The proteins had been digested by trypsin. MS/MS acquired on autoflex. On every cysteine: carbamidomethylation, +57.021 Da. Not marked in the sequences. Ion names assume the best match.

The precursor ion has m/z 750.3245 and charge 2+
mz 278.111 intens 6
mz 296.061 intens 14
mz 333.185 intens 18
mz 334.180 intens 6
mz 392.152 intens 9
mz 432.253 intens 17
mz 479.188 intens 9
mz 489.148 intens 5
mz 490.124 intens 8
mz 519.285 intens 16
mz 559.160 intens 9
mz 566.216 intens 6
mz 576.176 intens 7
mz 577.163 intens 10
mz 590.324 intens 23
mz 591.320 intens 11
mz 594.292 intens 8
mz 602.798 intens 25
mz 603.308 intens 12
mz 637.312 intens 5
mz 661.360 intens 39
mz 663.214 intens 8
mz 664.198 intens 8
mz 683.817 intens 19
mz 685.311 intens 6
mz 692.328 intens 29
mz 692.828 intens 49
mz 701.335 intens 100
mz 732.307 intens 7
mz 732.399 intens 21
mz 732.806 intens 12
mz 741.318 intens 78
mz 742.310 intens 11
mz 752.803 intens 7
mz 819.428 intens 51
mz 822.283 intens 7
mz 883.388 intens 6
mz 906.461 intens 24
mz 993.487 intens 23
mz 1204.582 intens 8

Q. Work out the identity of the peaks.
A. [(333.185, "y3"), (432.253, "y4"), (519.285, "y5"), (590.324, "y6"), (661.360, "y7"), (732.399, "y8"), (819.428, "y9"), (906.461, "y10"), (993.487, "y11"), (1204.582, "y13"), (602.798, "y13 2+"), (296.061, "b2"), (594.292, "y13-NH3 2+"), (637.312, "y14-H3PO4 2+"), (489.148, "b4-H2O"), (490.124, "b4-NH3"), (576.176, "b5-H2O"), (577.163, "b5-NH3"), (663.214, "b6-H2O"), (664.198, "b6-NH3"), (883.388, "b10-H3PO4"), (701.335, "precursor-H3PO4 2+"), (741.318, "precursor-H2O 2+")]

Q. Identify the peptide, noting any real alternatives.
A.
1. QS(ph)PNSSSAAASVASR, probability 0.99

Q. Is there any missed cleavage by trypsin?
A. It has none.

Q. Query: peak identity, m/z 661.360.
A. m/z 661.360, ion y7, the last 7 residues (AASVASR), charge 1+.

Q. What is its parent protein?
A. Probable E3 ubiquitin-protein ligase IRF2BPL (IRF2BPL, Q9H1B7), residues 214 to 228.

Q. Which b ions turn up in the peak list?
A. b2.